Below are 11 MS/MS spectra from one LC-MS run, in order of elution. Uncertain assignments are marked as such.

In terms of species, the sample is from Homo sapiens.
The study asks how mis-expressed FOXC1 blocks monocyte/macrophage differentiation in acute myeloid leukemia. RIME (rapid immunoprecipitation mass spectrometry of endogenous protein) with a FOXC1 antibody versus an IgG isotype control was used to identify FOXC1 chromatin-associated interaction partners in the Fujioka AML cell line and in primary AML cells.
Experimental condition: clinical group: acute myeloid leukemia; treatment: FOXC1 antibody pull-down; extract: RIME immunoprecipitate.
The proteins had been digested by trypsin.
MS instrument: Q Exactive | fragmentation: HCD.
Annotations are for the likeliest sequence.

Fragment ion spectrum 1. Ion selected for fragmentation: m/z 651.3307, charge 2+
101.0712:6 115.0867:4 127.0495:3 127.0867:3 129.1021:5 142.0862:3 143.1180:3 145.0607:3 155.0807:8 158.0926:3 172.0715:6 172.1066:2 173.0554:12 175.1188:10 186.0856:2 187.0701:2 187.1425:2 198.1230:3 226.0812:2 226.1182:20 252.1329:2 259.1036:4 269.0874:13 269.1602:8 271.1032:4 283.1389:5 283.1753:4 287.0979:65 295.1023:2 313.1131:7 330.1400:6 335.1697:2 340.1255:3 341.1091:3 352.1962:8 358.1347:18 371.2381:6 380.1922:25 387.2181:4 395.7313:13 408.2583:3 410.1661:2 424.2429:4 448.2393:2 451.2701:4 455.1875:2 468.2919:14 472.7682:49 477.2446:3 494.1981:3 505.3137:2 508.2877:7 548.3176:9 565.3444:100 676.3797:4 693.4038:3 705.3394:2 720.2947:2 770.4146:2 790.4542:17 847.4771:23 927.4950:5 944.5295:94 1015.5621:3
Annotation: imm. Q 101.0712, int. PG-CO 127.0867, a2 145.0607, int. PG 155.0807, y1-NH3 158.0926, int. GN 172.0715, b2 173.0554, y1 175.1188, int. NA 186.0856, int. PQ-CO 198.1230, int. PQ 226.1182, int. PGP 252.1329, a3 259.1036, b3-H2O 269.0874, int. NAP 283.1389, b3 287.0979, a4 330.1400, b4-H2O 340.1255, b4-NH3 341.1091, b4 358.1347, y3 371.2381, int. PGPQ 380.1922, y7-NH3^2 387.2181, y7^2 395.7313, y8^2 424.2429, y4-NH3 451.2701, b5 455.1875, y4 468.2919, y9^2 472.7682, int. PGPQP 477.2446, b6-H2O 494.1981, y10^2 508.2877, y5-NH3 548.3176, y5 565.3444, y6-NH3 676.3797, y6 693.4038, b8-NH3 720.2947, y7 790.4542, y8 847.4771, y9-NH3 927.4950, y9 944.5295, y10 1015.5621
Shortlist: {"DGNAPGPQPPPVR": "99%"}
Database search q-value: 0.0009

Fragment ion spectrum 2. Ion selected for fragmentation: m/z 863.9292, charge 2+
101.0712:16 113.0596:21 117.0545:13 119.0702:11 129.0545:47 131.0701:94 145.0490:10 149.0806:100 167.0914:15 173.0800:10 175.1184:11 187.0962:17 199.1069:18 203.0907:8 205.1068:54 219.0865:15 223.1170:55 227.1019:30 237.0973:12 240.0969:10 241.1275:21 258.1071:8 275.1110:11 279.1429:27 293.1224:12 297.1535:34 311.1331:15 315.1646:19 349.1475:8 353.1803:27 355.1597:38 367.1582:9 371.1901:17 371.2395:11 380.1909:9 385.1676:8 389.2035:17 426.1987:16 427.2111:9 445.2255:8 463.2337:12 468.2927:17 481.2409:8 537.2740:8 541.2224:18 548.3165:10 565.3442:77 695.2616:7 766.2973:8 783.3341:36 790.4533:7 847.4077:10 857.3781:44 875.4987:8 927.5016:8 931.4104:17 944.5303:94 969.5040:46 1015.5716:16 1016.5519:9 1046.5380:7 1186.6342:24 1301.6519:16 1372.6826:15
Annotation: imm. Q 101.0712, y1 175.1184, a2 199.1069, b2 227.1019, b3 355.1597, y3 371.2395, int. PGPQ 380.1909, b4 426.1987, y4 468.2927, b5 541.2224, y5-NH3 548.3165, y5 565.3442, b7-NH3 695.2616, b8-NH3 766.2973, b8 783.3341, y7 790.4533, y9-NH3 927.5016, y9 944.5303, y10 1015.5716, y12 1186.6342, y13 1301.6519, y14 1372.6826
Shortlist: {"PEQADGNAPGPQPPPVR": "99%"}
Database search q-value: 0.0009

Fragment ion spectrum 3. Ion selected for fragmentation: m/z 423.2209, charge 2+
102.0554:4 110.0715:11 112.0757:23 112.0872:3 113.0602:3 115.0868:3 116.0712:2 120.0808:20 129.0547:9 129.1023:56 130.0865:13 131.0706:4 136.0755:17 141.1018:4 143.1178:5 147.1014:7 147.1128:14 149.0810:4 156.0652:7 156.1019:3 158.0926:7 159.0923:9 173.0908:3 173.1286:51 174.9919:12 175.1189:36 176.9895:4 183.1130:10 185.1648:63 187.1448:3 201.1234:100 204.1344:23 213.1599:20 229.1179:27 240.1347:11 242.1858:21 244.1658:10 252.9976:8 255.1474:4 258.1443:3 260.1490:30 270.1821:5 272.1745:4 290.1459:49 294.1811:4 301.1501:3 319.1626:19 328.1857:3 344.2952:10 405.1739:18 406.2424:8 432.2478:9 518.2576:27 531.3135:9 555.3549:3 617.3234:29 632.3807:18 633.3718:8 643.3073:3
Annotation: imm. R-NH3 112.0872, y1-NH3 158.0926, y1 175.1189, a2 201.1234, b2 229.1179, y2 290.1459, b3 328.1857, y3 405.1739, y4 518.2576, y5 617.3234
Shortlist: {"DLVIDDR": "98%"}
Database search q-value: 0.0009

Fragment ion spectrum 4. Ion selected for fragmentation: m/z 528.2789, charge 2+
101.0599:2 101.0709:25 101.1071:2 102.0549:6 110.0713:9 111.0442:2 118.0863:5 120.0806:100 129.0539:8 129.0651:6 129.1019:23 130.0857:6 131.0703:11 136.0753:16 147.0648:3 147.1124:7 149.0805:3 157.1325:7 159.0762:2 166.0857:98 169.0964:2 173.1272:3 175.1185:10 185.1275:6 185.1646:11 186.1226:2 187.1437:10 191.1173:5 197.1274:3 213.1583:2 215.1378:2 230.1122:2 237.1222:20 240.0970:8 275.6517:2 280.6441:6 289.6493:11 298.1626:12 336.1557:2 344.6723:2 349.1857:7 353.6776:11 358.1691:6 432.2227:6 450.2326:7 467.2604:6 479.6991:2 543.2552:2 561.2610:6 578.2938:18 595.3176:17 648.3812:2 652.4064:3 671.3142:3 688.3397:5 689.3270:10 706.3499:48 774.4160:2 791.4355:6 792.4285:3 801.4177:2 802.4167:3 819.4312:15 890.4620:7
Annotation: imm. Q 101.0709, a1 101.1071, imm. F 120.0806, imm. Y 136.0753, int. LA-CO 157.1325, y1 166.0857, b2-NH3 169.0964, int. LA 185.1275, b2 186.1226, int. TQ 230.1122, y2 237.1222, b5-H2O^2 280.6441, b5^2 289.6493, b6-H2O^2 344.6723, b3 349.1857, b6^2 353.6776, int. TQQ 358.1691, b4-H2O 432.2227, b4 450.2326, b5-NH3 561.2610, b5 578.2938, b6-H2O 688.3397, b6-NH3 689.3270, b6 706.3499, a7 791.4355, b7-H2O 801.4177, b7 819.4312, b8 890.4620
Shortlist: {"KGYTQQLAF": "99%"}
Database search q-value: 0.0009

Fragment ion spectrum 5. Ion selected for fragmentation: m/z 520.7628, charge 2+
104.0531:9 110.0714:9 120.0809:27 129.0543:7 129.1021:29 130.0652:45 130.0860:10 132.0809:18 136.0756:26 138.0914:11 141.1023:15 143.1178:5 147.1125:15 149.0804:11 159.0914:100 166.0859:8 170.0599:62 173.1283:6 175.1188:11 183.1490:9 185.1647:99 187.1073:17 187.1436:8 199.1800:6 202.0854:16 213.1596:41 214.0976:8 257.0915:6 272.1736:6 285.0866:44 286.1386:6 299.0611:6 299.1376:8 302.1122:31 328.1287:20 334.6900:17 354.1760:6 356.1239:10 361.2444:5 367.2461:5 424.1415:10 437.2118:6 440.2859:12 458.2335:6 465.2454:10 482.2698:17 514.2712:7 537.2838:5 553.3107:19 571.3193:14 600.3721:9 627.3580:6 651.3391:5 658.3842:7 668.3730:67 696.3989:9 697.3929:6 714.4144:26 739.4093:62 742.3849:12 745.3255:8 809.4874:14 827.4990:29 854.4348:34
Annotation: imm. W 159.0914, y2 187.1073, b2 302.1122, y6^2 334.6900, int. PLR 367.2461, y4 458.2335, int. PLRD 482.2698, y5-H2O 553.3107, y5 571.3193, y6-NH3 651.3391, y6 668.3730, y7 739.4093, y8 854.4348
Shortlist: {"WDAPLRDPA": "99%"}
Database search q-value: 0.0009

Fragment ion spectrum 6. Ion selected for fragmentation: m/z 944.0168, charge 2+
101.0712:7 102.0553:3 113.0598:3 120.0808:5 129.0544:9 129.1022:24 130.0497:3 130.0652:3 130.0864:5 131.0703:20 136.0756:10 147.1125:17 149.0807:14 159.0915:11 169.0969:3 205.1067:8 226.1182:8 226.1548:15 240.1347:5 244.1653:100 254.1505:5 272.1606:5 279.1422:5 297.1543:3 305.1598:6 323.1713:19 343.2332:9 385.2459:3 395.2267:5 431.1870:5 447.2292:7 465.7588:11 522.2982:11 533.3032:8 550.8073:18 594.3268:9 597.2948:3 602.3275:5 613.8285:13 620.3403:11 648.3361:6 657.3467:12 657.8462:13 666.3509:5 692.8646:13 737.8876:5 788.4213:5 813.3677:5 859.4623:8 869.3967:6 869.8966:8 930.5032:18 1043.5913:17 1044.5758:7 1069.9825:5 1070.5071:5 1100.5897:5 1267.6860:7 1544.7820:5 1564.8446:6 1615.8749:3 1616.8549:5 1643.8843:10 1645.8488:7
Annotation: imm. Q 101.0712, y1-H2O 129.1022, y1-NH3 130.0864, y1 147.1125, int. PA 169.0969, int. PQ 226.1182, y2-H2O 226.1548, int. PAA 240.1347, y2 244.1653, b3-H2O 305.1598, b3 323.1713, y3 343.2332, int. PLSP 395.2267, b5 533.3032, b6-H2O 602.3275, b6 620.3403, b8 788.4213, b9 859.4623, b10 930.5032, b11 1043.5913, b12 1100.5897, y15 1267.6860, b18 1544.7820, y18 1564.8446, a19 1615.8749, b19 1643.8843
Shortlist: {"PPQPLSPAAALGSGSAAAVPK": "99%"}
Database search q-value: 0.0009

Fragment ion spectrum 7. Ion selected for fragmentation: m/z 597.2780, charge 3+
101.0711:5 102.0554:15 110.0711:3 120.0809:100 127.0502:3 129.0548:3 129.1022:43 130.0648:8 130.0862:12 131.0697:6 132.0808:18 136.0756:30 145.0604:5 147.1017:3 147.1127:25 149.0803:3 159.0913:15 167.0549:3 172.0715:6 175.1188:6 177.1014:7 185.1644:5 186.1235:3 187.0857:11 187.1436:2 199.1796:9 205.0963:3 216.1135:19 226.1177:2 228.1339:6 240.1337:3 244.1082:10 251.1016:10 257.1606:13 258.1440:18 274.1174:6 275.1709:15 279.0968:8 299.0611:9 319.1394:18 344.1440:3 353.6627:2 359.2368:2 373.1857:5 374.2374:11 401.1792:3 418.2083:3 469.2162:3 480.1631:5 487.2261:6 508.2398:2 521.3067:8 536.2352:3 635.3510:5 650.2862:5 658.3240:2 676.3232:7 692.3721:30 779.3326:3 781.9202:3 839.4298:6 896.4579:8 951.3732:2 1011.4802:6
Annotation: imm. Q 101.0711, imm. E 102.0554, imm. F 120.0809, y1-H2O 129.1022, y1-NH3 130.0862, imm. Y 136.0756, y1 147.1127, imm. W 159.0913, int. GN 172.0715, int. GF-CO 177.1014, int. GF 205.0963, a2 216.1135, int. VQ 228.1339, b2 244.1082, int. DY-CO 251.1016, y2-H2O 257.1606, y2-NH3 258.1440, y2 275.1709, int. DY 279.0968, int. FGN 319.1394, y3 374.2374, int. GNFV 418.2083, b4-H2O 469.2162, b4 487.2261, y4 521.3067, int. KDYE 536.2352, y5 635.3510, b5 650.2862, y6 692.3721, b6 779.3326, y7 839.4298, y8 896.4579, b8 951.3732, y9 1011.4802
Shortlist: {"GWKDYEN(deam)GFGNFVQK": "90%"}

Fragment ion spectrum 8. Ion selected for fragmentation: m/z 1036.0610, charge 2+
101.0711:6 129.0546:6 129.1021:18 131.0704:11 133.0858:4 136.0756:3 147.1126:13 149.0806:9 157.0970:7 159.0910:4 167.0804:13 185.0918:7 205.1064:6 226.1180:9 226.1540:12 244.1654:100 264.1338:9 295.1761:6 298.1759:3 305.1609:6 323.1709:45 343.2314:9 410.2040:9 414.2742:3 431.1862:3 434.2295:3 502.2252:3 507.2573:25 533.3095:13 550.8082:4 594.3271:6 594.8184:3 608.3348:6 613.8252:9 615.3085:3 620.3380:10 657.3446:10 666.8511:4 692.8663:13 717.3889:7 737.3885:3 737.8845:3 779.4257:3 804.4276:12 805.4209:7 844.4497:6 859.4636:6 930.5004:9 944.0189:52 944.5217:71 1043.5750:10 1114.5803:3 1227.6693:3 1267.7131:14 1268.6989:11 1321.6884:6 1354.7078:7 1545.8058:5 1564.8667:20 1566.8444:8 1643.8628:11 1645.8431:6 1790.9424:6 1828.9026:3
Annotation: imm. Q 101.0711, y1-H2O 129.1021, y1 147.1126, a2 157.0970, b2-H2O 167.0804, b2 185.0918, int. PQ 226.1180, y2-H2O 226.1540, y2 244.1654, b3-H2O 264.1338, int. PLS 298.1759, int. PPQ 323.1709, y3 343.2314, int. SPPQ 410.2040, y4 414.2742, b5 507.2573, int. PPQPL 533.3095, int. PPQPLS 620.3380, b7 717.3889, b8 804.4276, y10 844.4497, y21^2 944.0189, y21^2 13C 944.5217, b12 1114.5803, b13 1227.6693, y15 1267.7131, y16 1354.7078, y18 1564.8667
Shortlist: {"PSPPQPLSPAAALGSGSAAAVPK": "90%"}
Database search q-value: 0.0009

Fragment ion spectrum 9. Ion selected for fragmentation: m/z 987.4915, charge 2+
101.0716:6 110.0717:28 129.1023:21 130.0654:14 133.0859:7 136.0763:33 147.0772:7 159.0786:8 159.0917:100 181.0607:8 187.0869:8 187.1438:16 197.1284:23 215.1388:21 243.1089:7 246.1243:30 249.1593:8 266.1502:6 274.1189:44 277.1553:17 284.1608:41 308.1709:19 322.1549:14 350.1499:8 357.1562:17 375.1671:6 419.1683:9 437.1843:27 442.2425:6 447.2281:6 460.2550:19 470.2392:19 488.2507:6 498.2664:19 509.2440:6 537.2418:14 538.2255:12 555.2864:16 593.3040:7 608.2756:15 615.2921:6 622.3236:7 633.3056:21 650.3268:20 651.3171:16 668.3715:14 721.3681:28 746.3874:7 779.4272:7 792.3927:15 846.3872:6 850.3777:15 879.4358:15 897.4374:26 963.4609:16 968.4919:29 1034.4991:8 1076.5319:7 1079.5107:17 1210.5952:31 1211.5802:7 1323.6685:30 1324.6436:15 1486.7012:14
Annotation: imm. Q 101.0716, imm. H 110.0717, imm. Y 136.0763, y2-H2O 159.0786, imm. W 159.0917, a2 187.1438, b2-H2O 197.1284, b2 215.1388, int. NQ 243.1089, int. SW-CO 246.1243, int. YL-CO 249.1593, int. SW 274.1189, int. YL 277.1553, b3-H2O 284.1608, int. LGH 308.1709, int. WY-CO 322.1549, int. WY 350.1499, int. TSW-H2O 357.1562, int. TSW 375.1671, int. SWY-H2O 419.1683, int. SWY 437.1843, a4 460.2550, b4-H2O 470.2392, b4 488.2507, y5 498.2664, int. TSWY 538.2255, y6 555.2864, b5-H2O 633.3056, b5 651.3171, y7 668.3715, b6-H2O 746.3874, y10-H2O 879.4358, y10 897.4374, y11 968.4919, y12-NH3 1079.5107, y13 1210.5952, y14 1323.6685, y15 1486.7012
Shortlist: {"LTSWYLNQAGGDLGHLASA": "99%"}
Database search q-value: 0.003

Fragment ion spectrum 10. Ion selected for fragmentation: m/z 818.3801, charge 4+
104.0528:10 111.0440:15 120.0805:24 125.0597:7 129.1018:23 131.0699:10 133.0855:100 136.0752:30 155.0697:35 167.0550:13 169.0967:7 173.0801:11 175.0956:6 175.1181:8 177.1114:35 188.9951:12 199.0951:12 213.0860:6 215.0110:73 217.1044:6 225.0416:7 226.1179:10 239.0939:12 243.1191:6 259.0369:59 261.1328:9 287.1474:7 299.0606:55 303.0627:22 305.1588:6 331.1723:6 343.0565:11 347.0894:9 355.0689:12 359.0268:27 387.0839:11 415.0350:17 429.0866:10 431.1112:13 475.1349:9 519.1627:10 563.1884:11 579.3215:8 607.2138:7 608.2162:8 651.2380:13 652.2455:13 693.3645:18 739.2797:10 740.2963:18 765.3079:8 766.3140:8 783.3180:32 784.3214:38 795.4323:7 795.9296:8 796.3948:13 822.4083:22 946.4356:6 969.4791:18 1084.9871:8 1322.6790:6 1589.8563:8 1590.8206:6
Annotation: imm. M 104.0528, imm. F 120.0805, imm. Y 136.0752, y1 175.1181, b9^3 305.1588, y5 579.3215, y6 693.3645, b14^2 796.3948, y7 822.4083, y8 969.4791, b19^2 1084.9871
Shortlist: {"DDKKPGKGSYWTLDPDSYN(deam)MFENGSFLR at M+2": "80%", "DDKKPGKGSYWTLDPDSYNMFENGSFLR at M+3": "10%"}
Either deamidation, or the instrument picked a heavier isotope.

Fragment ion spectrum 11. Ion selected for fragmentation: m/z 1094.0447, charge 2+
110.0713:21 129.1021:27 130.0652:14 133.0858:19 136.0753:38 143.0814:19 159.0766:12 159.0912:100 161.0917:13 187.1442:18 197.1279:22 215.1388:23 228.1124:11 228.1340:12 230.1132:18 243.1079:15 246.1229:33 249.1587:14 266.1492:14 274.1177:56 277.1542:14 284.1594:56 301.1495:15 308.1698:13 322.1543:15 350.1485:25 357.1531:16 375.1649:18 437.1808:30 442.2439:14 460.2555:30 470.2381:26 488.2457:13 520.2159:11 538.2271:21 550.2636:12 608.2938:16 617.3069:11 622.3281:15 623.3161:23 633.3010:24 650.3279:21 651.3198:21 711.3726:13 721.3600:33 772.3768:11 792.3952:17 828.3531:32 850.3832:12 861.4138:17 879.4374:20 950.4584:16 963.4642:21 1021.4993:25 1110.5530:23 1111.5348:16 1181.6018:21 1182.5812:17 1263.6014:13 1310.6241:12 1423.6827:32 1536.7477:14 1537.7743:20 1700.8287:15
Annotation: imm. H 110.0713, imm. Y 136.0753, y2-H2O 143.0814, imm. W 159.0912, y2 161.0917, a2 187.1442, b2-H2O 197.1279, b2 215.1388, int. ASA 230.1132, b3-H2O 284.1594, int. ASAA 301.1495, int. LGH 308.1698, int. TSW-H2O 357.1531, int. TSW 375.1649, int. SWY 437.1808, a4 460.2555, b4-H2O 470.2381, b4 488.2457, int. TSWY 538.2271, int. SWYL 550.2636, a5 623.3161, b5-H2O 633.3010, b5 651.3198, y8 711.3726, b7-NH3 861.4138, y13 1110.5530, y14 1181.6018, y16 1423.6827, y17 1536.7477
Shortlist: {"LTSWYLNQAGGDLGHLASAAAA": "90%"}
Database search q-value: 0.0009